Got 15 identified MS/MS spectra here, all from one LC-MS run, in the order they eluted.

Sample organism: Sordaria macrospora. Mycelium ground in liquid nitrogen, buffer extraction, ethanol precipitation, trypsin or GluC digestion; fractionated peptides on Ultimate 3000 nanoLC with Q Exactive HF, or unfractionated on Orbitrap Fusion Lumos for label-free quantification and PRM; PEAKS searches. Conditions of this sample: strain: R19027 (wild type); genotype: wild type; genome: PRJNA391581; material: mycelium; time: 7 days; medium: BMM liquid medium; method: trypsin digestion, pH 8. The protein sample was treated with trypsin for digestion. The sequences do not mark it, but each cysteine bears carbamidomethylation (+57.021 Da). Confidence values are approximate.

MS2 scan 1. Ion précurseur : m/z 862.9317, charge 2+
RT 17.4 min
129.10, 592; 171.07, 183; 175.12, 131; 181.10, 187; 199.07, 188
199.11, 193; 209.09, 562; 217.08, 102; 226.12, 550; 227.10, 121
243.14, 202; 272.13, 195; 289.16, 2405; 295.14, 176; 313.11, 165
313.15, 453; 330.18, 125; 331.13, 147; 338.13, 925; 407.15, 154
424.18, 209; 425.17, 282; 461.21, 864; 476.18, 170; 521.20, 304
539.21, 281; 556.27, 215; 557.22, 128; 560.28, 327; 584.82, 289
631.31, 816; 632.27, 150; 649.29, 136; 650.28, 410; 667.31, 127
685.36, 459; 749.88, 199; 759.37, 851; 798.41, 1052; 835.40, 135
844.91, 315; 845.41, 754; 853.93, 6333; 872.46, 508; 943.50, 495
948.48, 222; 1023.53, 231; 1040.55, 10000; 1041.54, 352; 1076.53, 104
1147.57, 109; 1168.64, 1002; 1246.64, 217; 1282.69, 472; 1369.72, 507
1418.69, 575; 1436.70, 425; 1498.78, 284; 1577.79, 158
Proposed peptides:
1. EPESNKPALQAVGDNR [secure, 99%]
Explained peaks:
1040.55 y_10
853.93 p-H2O++
289.16 y_2
798.41 y_15++
1168.64 y_11
338.13 b_3-H2O
461.21 y_4
759.37 y_7
631.31 y_6
1418.69 b_14-H2O
209.09 b_2-H2O
872.46 y_8
1369.72 y_13
943.50 y_9
1282.69 y_12
685.36 y_13++
1436.70 b_14
560.28 y_5
584.82 y_11++
1498.78 y_14
425.17 b_4-H2O
539.21 b_5-H2O
1023.53 y_10-NH3
948.48 b_9-H2O
1246.64 b_12-H2O
556.27 PESNK internal
243.14 NK internal
749.88 y_14++
272.13 y_2-NH3
199.11 a_2
199.07 ES-H2O internal
313.11 ESN-H2O internal
1577.79 y_15-H2O
331.13 ESN internal
835.40 b_8-H2O
175.12 y_1
557.22 b_5
667.31 b_6-H2O
330.18 SNK internal
227.10 b_2
1147.57 b_11-H2O
1076.53 b_10-H2O
217.08 ES internal

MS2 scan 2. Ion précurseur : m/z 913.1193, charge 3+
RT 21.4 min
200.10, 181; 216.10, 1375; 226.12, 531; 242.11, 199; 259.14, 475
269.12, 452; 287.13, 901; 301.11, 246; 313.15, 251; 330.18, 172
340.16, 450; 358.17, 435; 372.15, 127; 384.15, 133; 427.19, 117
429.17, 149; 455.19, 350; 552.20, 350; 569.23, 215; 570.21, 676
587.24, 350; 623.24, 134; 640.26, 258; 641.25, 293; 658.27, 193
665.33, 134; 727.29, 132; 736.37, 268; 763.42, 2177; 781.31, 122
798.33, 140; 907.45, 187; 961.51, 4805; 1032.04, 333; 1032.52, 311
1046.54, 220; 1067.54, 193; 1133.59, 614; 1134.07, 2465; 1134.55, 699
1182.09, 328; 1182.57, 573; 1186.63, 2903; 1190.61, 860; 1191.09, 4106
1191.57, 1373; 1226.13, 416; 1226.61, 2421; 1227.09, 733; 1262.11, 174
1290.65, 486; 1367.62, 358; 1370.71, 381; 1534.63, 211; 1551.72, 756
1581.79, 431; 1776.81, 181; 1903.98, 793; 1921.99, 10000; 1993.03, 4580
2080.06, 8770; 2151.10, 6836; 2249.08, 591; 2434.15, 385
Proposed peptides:
1. SAGAANDASAPSRPNPSPQPTPGPSHLR [probable, 90%]
Explained peaks:
1921.99 y_18
2080.06 y_20
2151.10 y_21
961.51 y_9
1993.03 y_19
1186.63 y_11
763.42 y_7
216.10 b_3
287.13 b_4
1190.61 y_23++
1903.98 y_18-H2O
1551.72 b_17
570.21 b_7-NH3
1133.59 y_22++
2249.08 y_22-NH3
226.12 PQ internal
259.14 a_4
269.12 b_4-H2O
340.16 b_5-H2O
358.17 b_5
1581.79 y_15
1226.13 y_24++
2434.15 y_24-NH3
1370.71 y_13
1367.62 b_15
587.24 b_7
455.19 b_6-NH3
1032.04 y_20-NH3++
1182.09 y_23-NH3++
641.25 b_8-NH3
640.26 b_8-H2O
313.15 SPQ internal
301.11 AND internal
569.23 b_7-H2O
242.11 GPS internal
1067.54 y_21-NH3++
658.27 b_8
907.45 p-NH3+++
200.10 AGA internal
1776.81 b_19
330.18 a_5
798.33 b_10-H2O
727.29 b_9-H2O
372.15 AAND internal

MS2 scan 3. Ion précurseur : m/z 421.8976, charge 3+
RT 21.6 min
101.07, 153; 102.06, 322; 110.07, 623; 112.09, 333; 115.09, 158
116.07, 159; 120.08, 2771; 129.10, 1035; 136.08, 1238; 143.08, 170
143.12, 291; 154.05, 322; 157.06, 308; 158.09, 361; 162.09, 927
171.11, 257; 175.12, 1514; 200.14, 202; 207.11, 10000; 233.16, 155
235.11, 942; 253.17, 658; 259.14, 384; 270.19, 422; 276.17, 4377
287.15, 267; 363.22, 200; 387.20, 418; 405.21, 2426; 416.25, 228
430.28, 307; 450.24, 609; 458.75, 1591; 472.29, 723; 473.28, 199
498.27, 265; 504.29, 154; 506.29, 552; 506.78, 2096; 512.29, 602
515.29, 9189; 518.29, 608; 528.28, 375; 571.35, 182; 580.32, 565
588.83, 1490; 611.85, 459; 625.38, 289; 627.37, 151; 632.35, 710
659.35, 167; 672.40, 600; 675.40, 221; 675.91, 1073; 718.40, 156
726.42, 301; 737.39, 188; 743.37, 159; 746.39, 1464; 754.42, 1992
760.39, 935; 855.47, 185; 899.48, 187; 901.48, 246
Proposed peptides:
1. SFLRQNLETR [secure, 99%]
Explained peaks:
207.11 a_2
515.29 y_8++
276.17 y_2
120.08 imm(F)
405.21 y_3
506.78 y_8-NH3++
458.75 y_7++
175.12 y_1
588.83 y_9++
746.39 b_6
235.11 b_2
760.39 y_6
632.35 b_5
450.24 y_7-NH3++
518.29 y_4
512.29 LRQN internal
580.32 y_9-NH3++
506.29 y_8-H2O++
270.19 LR internal
387.20 y_3-H2O
259.14 y_2-NH3
158.09 y_1-NH3
112.09 imm(R-NH3)
102.06 imm(E)
743.37 y_6-NH3
718.40 a_6
504.29 b_4
101.07 imm(Q)

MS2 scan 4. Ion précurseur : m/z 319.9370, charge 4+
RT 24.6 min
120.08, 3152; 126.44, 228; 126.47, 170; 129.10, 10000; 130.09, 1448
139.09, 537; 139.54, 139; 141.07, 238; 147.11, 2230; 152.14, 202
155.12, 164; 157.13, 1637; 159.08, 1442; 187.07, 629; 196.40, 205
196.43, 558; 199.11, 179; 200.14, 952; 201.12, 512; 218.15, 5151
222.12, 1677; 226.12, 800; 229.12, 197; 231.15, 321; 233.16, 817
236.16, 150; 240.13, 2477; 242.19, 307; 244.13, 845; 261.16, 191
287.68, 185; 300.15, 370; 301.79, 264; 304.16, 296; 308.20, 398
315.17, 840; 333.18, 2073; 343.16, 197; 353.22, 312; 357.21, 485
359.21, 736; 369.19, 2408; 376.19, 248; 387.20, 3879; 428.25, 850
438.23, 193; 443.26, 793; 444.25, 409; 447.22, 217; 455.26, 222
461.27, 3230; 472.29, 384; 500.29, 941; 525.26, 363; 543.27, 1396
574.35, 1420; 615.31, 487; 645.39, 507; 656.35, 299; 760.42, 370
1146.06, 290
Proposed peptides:
1. QKFLDAIKDAK [secure, 99%]
Explained peaks:
129.10 y_1-H2O
218.15 y_2
387.20 b_3-NH3
461.27 y_4
240.13 b_2-NH3
147.11 y_1
333.18 y_3
130.09 y_1-NH3
159.08 DA-CO internal
574.35 y_5
200.14 y_2-H2O
500.29 b_4-NH3
428.25 y_8-H2O++
244.13 KD internal
315.17 y_3-H2O
233.16 FL-CO internal
443.26 y_4-H2O
187.07 DA internal
201.12 y_2-NH3
645.39 y_6
615.31 b_5-NH3
357.21 IKD internal
444.25 y_4-NH3
760.42 y_7
300.15 LDA internal
242.19 IK internal
376.19 FLD internal
447.22 FLDA internal
229.12 LD internal
261.16 FL internal
287.68 y_5++

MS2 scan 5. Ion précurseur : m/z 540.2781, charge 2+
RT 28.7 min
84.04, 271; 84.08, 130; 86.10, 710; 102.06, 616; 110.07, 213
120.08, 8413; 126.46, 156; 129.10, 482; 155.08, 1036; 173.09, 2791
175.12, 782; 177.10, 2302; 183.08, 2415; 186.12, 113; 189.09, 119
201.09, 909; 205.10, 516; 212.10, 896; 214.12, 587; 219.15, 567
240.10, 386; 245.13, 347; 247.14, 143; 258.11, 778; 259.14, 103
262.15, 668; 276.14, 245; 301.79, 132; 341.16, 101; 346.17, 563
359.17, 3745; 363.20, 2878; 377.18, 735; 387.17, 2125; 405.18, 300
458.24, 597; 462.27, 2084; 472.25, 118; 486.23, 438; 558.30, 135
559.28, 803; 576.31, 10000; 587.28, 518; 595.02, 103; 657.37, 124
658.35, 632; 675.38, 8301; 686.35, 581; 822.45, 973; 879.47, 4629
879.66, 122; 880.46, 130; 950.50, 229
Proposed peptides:
1. EAGFVNVTSR [secure, 99%]
Explained peaks:
576.31 y_5
120.08 imm(F)
675.38 y_6
879.47 y_8
363.20 y_3
173.09 a_2
183.08 b_2-H2O
177.10 GF-CO internal
387.17 b_4-H2O
462.27 y_4
822.45 y_7
201.09 b_2
559.28 y_5-NH3
175.12 y_1
258.11 b_3
377.18 a_4
262.15 y_2
658.35 y_6-NH3
102.06 a_1
214.12 VN internal
219.15 FV-CO internal
346.17 y_3-NH3
205.10 GF internal
486.23 b_5-H2O
240.10 b_3-H2O
245.13 y_2-NH3
405.18 b_4
84.04 imm(E-H2O)
276.14 AGF internal
950.50 y_9
247.14 FV internal
558.30 y_5-H2O
657.37 y_6-H2O
189.09 TS internal
186.12 VN-CO internal

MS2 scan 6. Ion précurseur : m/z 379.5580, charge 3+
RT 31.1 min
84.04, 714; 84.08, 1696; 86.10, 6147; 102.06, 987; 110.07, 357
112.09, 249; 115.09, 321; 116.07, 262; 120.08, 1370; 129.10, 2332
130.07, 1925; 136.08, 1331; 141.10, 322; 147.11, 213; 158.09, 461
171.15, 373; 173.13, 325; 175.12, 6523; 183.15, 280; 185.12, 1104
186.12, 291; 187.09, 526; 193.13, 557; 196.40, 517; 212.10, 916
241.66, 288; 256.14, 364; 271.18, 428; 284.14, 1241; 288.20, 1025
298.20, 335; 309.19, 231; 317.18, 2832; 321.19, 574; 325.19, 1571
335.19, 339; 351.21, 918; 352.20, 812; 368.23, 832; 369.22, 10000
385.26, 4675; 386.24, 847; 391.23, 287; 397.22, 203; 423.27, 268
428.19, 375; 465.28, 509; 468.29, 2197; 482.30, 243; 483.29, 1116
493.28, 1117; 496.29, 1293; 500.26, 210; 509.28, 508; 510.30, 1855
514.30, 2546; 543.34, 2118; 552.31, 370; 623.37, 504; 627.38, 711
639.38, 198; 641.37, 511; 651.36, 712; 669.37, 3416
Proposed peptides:
1. KLGSPWVPPR [secure, 99%]
Explained peaks:
369.22 y_3
175.12 y_1
86.10 imm(L/I)
669.37 b_6
468.29 y_4
84.08 imm(K-NH3)
284.14 PW internal
483.29 b_5
185.12 y_3++
351.21 y_3-H2O
386.24 b_4
368.23 b_4-H2O
352.20 y_3-NH3
651.36 b_6-H2O
465.28 b_5-H2O
158.09 y_1-NH3
428.19 GSPW internal
256.14 PW-CO internal
335.19 b_6++
141.10 b_3-H2O++
112.09 imm(R-NH3)
Likely co-fragmented peptide: GKPNLLEPLR/3 at m/z 379.56, with b_2 186.12, y_2 288.20, y_3 385.26, b_4 397.22, b_5 510.30, y_4 514.30, y_5 627.38

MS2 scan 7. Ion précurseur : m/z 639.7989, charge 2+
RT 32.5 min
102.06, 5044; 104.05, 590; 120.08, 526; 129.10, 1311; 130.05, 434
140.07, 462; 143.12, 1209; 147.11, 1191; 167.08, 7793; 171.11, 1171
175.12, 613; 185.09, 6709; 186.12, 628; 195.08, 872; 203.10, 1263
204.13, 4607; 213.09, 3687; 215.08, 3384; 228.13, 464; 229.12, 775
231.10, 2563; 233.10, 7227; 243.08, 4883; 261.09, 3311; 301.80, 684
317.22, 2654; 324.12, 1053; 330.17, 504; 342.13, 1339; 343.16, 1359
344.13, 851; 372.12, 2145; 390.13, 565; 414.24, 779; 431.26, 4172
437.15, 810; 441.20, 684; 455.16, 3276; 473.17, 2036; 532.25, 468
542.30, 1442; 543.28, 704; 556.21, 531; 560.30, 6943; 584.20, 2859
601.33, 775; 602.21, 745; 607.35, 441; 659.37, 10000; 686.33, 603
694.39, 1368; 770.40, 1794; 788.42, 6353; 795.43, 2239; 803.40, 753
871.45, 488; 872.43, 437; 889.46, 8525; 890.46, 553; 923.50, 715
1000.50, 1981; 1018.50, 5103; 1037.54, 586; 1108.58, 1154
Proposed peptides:
1. EMETEVENLGK [secure, 99%]
Explained peaks:
659.37 y_6
889.46 y_8
233.10 a_2
560.30 y_5
788.42 y_7
1018.50 y_9
102.06 a_1
243.08 b_2-H2O
204.13 y_2
431.26 y_4
213.09 ET-H2O internal
261.09 b_2
317.22 y_3
231.10 ET internal
372.12 b_3-H2O
473.17 b_4-H2O
1000.50 y_9-H2O
770.40 y_7-H2O
542.30 y_5-H2O
343.16 VEN internal
129.10 y_1-H2O
203.10 ET-CO internal
143.12 LG-CO internal
147.11 y_1
171.11 LG internal
229.12 EV internal
602.21 b_5-H2O
186.12 y_2-H2O
104.05 imm(M)
390.13 b_3
330.17 TEV internal
871.45 y_8-H2O
228.13 NL internal

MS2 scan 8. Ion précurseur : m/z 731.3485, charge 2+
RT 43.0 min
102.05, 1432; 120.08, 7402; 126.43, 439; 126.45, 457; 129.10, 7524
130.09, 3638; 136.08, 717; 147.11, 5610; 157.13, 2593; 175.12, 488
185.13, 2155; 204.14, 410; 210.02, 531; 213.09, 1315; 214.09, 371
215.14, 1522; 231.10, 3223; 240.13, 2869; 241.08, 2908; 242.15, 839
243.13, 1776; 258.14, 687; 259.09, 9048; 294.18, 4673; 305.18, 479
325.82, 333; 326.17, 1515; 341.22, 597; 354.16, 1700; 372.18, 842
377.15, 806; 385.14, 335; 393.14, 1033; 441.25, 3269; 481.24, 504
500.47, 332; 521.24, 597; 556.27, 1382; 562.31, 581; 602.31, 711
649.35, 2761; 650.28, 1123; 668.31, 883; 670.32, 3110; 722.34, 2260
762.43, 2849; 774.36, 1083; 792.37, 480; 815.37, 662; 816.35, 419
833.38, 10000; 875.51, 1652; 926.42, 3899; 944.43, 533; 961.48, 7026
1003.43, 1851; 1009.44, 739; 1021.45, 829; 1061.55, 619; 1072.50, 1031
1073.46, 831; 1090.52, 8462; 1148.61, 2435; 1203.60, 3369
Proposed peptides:
1. EEIEKYNDFFK [secure, 99%]
Explained peaks:
833.38 y_6
259.09 b_2
1090.52 y_8
129.10 y_1-H2O
120.08 imm(F)
961.48 y_7
147.11 y_1
294.18 y_2
130.09 y_1-NH3
1203.60 y_9
441.25 y_3
231.10 a_2
670.32 y_5
241.08 b_2-H2O
240.13 EK-H2O internal
722.34 p-H2O++
1003.43 b_8-H2O
243.13 EI internal
354.16 b_3-H2O
215.14 EI-CO internal
556.27 y_4
774.36 b_6-H2O
393.14 YND internal
1072.50 y_8-H2O
372.18 b_3
1021.45 b_8
377.15 NDF internal
136.08 imm(Y)
602.31 y_9++
258.14 EK internal
815.37 y_6-H2O
521.24 KYND internal
481.24 y_7++
792.37 b_6
816.35 y_6-NH3

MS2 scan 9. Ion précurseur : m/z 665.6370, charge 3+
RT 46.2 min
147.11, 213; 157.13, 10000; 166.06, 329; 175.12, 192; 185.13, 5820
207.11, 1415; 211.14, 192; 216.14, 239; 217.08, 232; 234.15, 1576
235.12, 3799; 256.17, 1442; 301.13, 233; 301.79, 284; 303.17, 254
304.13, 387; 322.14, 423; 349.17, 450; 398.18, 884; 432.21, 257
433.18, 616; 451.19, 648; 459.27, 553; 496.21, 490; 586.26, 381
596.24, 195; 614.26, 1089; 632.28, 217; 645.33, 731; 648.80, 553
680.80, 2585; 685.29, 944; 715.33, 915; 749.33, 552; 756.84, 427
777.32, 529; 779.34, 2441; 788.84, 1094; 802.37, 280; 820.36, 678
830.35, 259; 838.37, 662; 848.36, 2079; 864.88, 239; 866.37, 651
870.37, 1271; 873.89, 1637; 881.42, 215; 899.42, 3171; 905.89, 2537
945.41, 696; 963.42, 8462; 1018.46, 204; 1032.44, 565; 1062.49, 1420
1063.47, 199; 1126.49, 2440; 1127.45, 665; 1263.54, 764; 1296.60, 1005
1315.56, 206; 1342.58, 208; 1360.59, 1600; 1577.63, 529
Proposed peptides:
1. ALAYSEPHYPSPWM[Oxidation]DSK [secure, 99%]
Explained peaks:
157.13 a_2
963.42 y_8
185.13 b_2
235.12 PH internal
899.42 y_8-CH4SO
680.80 y_11++
905.89 y_15++
779.34 y_6
1126.49 y_9
848.36 y_7-H2O
873.89 y_15-CH4SO++
1360.59 y_11
234.15 y_2
256.17 b_3
1062.49 y_9-CH4SO
870.37 y_14++
788.84 y_13++
1296.60 y_11-CH4SO
398.18 PHY internal
1263.54 y_10
945.41 y_8-H2O
838.37 y_14-CH4SO++
866.37 y_7
451.19 SEPH internal
648.80 y_11-CH4SO++
496.21 y_4
349.17 y_3
756.84 y_13-CH4SO++
322.14 AYS internal
304.13 AYS-H2O internal
432.21 y_4-CH4SO
216.14 y_2-H2O
301.13 HY internal
217.08 SE internal
632.28 y_10++
147.11 y_1
1342.58 y_11-H2O

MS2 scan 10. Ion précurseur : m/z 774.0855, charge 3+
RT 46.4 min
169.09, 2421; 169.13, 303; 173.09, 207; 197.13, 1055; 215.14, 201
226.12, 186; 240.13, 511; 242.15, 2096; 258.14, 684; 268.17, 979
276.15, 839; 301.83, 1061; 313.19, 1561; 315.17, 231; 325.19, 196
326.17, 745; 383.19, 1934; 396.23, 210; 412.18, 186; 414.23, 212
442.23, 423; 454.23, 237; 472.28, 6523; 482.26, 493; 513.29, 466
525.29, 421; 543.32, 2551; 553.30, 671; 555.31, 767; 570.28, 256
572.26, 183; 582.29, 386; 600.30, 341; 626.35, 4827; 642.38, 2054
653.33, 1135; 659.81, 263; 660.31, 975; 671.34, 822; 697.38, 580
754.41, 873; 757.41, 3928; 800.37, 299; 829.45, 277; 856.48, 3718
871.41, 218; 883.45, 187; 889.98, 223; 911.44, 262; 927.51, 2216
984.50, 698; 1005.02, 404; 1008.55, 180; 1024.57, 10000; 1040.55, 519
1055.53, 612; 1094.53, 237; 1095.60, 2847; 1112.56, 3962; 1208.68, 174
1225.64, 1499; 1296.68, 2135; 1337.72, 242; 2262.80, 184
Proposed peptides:
1. AAVATEGAPSKEIAPAVDVAPVEK [secure, 99%]
Explained peaks:
1024.57 y_10
472.28 y_4
626.35 PSKEIA internal
1112.56 b_12
757.41 y_7
856.48 y_8
1095.60 y_11
543.32 y_5
927.51 y_9
1296.68 b_14
242.15 b_3
642.38 y_6
383.19 PAVD internal
313.19 b_4
1225.64 b_13
653.33 b_8-H2O
197.13 PV internal
268.17 PAV internal
276.15 y_2
671.34 b_8
555.31 PSKEI internal
326.17 PVE internal
258.14 y_2-H2O
553.30 PAVDVA internal
240.13 APA internal
482.26 PAVDV internal
442.23 PSKE internal
582.29 b_7-H2O
600.30 b_7
169.13 PV-CO internal
1337.72 y_13
414.23 b_5
396.23 b_5-H2O
173.09 AT internal
226.12 GAP internal
1208.68 y_12

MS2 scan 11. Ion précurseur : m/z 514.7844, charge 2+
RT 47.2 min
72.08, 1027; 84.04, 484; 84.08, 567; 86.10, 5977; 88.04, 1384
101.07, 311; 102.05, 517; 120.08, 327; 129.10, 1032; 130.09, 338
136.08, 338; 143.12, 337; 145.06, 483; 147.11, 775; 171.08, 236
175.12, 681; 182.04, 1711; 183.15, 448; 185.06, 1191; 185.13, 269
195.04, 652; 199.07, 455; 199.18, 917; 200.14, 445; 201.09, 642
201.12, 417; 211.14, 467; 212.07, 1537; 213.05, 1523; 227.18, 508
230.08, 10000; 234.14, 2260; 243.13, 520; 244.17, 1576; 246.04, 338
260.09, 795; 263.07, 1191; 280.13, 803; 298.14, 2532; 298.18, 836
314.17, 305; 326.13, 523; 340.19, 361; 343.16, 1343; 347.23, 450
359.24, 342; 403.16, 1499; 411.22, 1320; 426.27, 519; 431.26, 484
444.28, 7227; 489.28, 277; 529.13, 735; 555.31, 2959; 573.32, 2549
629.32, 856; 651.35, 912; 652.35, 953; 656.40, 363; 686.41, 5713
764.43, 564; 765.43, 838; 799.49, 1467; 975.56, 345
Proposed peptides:
1. DNILEPLSK [secure, 99%]
Explained peaks:
230.08 b_2
444.28 y_4
86.10 imm(L/I)
686.41 y_6
555.31 y_5-H2O
573.32 y_5
234.14 y_2
212.07 b_2-H2O
213.05 b_2-NH3
799.49 y_7
88.04 a_1
343.16 b_3
129.10 y_1-H2O
199.18 IL-CO internal
298.18 PLS internal
147.11 y_1
84.08 imm(K-NH3)
326.13 b_3-NH3
243.13 LE internal
426.27 y_4-H2O
102.05 imm(E)
227.18 IL internal
84.04 imm(E-H2O)
211.14 PL internal
347.23 y_3
183.15 PL-CO internal
201.12 LS internal
340.19 LEP internal
130.09 y_1-NH3

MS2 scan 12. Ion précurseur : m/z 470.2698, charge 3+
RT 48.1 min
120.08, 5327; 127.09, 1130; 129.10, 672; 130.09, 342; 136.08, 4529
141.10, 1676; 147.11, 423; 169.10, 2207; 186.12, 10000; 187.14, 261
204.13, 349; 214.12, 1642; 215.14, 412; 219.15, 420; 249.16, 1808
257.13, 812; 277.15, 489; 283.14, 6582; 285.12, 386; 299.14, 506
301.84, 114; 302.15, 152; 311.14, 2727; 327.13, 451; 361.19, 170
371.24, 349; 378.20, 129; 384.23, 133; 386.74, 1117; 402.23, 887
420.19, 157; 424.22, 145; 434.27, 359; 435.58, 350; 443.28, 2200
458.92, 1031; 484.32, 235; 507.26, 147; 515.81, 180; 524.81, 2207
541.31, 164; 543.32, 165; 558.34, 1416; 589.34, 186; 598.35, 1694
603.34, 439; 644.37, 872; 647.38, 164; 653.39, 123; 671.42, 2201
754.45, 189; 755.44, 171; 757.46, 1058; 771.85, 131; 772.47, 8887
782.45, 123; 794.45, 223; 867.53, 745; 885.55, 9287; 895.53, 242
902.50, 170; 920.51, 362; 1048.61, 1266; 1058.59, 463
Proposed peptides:
1. NVFYLTIRPTGK [secure, 99%]
Explained peaks:
186.12 a_2
885.55 y_8
772.47 y_7
283.14 FY-CO internal
120.08 imm(F)
136.08 imm(Y)
311.14 FY internal
524.81 y_9++
671.42 y_6
443.28 y_8++
249.16 YL-CO internal
598.35 y_10++
214.12 b_2
558.34 y_5
1048.61 y_9
386.74 y_7++
402.23 y_4
867.53 y_8-H2O
129.10 y_1-H2O
277.15 YL internal
603.34 b_10++
147.11 y_1
215.14 LT internal
434.27 y_8-H2O++
204.13 y_2
371.24 TIR internal
130.09 y_1-NH3
187.14 LT-CO internal
484.32 LTIR internal
754.45 y_7-H2O
589.34 y_10-H2O++
515.81 y_9-H2O++
755.44 y_7-NH3
361.19 b_3
541.31 y_5-NH3
424.22 FYL internal
384.23 y_4-H2O
378.20 YLT internal

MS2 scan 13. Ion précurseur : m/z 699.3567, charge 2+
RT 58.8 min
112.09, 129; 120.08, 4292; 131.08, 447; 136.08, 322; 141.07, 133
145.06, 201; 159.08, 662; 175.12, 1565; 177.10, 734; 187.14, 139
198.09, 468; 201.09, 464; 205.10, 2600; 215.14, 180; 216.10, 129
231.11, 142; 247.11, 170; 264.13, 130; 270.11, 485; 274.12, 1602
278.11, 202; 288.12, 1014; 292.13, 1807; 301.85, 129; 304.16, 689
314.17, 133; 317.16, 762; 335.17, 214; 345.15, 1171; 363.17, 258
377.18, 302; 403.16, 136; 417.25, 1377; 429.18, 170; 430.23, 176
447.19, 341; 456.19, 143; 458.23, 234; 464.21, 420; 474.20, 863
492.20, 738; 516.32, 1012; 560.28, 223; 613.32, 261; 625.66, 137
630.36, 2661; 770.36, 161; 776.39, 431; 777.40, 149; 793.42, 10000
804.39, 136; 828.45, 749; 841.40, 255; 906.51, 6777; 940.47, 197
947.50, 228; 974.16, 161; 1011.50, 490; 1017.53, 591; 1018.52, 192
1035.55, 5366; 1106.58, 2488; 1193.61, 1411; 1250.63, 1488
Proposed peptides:
1. FGSAEIYNVIER [secure, 99%]
Explained peaks:
793.42 y_6
906.51 y_7
1035.55 y_8
120.08 imm(F)
630.36 y_5
205.10 b_2
1106.58 y_9
292.13 b_3
274.12 b_3-H2O
175.12 y_1
1250.63 y_11
1193.61 y_10
417.25 y_3
345.15 b_4-H2O
288.12 SAE internal
516.32 y_4
474.20 b_5-H2O
492.20 b_5
177.10 a_2
304.16 y_2
159.08 SA internal
1017.53 y_8-H2O
270.11 SAE-H2O internal
198.09 GSA-H2O internal
201.09 AE internal
131.08 SA-CO internal
776.39 y_6-NH3
464.21 a_5
136.08 imm(Y)
377.18 YNV internal
613.32 y_5-NH3
363.17 b_4
335.17 a_4
278.11 YN internal
145.06 GS internal
1018.52 y_8-NH3
314.17 AEI internal
141.07 SA-H2O internal
264.13 a_3
112.09 imm(R-NH3)
216.10 GSA internal

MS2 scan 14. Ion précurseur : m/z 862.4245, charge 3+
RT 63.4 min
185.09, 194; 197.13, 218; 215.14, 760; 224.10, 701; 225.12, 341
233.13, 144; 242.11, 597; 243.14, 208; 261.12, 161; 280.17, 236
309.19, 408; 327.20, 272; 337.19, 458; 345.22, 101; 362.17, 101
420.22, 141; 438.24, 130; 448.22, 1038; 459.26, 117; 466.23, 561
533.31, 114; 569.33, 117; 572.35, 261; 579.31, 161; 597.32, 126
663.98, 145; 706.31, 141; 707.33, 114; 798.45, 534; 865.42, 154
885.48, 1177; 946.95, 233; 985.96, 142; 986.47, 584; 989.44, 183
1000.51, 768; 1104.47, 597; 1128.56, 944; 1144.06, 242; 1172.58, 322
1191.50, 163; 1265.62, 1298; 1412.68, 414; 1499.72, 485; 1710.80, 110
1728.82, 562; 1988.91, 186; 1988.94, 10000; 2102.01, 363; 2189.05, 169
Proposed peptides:
1. ELGPSIPYTQSFHQDSPELNGLR [secure, 99%]
Explained peaks:
1988.94 y_17
1265.62 y_11
885.48 y_8
1128.56 y_10
1000.51 y_9
215.14 a_2
224.10 GPS-H2O internal
242.11 GPS internal
986.47 y_17-NH3++
1728.82 y_15
466.23 b_5-H2O
798.45 y_7
1499.72 y_13
1412.68 y_12
2102.01 y_18
225.12 b_2-H2O
572.35 y_5
243.14 b_2
2189.05 y_19
261.12 PY internal
579.31 b_6-H2O
233.13 PY-CO internal
985.96 y_17-H2O++
597.32 b_6
459.26 y_4
569.33 a_6
1710.80 y_15-H2O
362.17 PYT internal
345.22 y_3

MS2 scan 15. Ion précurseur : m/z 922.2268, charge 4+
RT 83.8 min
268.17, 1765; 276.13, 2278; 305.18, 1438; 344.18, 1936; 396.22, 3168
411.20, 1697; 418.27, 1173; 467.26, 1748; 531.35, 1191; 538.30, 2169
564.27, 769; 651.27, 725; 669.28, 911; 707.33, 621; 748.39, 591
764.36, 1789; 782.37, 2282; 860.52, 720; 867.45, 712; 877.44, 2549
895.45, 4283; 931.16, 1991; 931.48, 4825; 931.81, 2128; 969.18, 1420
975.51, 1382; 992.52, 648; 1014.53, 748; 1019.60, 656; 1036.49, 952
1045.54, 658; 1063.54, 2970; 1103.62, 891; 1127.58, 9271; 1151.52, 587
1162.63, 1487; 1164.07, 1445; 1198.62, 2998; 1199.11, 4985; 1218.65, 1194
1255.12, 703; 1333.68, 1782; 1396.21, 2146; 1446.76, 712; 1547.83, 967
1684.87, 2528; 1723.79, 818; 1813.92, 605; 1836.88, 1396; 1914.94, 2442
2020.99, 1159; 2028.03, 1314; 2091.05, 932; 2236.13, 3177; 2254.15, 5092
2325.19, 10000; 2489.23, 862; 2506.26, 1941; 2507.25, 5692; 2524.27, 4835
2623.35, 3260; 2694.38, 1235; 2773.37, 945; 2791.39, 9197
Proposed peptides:
1. AFGYTELLPAVQAAPEITEHTIDDKDETVLIASK [secure, 99%]
Explained peaks:
2325.19 y_21
1127.58 y_20++
2791.39 y_26
2507.25 y_23-NH3
2254.15 y_20
1199.11 y_22++ 13C
2524.27 y_23
895.45 b_8
2623.35 y_24
2236.13 y_20-H2O
396.22 PAVQ internal
1198.62 y_22++
1063.54 b_10
877.44 b_8-H2O
1684.87 y_15
1914.94 y_17
782.37 b_7
276.13 b_3
538.30 PAVQAA internal
1396.21 y_26++
931.16 y_26+++
2506.26 y_23-H2O
344.18 TEL internal
764.36 b_7-H2O
1333.68 y_12
268.17 PAV internal
467.26 PAVQA internal
305.18 y_3
2028.03 y_18
2694.38 y_25
1218.65 y_11
531.35 y_5
418.27 y_4
1547.83 y_14
669.28 b_6
1103.62 y_10
1014.53 y_18++
651.27 b_6-H2O
860.52 y_8
867.45 a_8
1446.76 y_13
1045.54 b_10-H2O
992.52 b_9
707.33 PEITEH internal
1813.92 y_16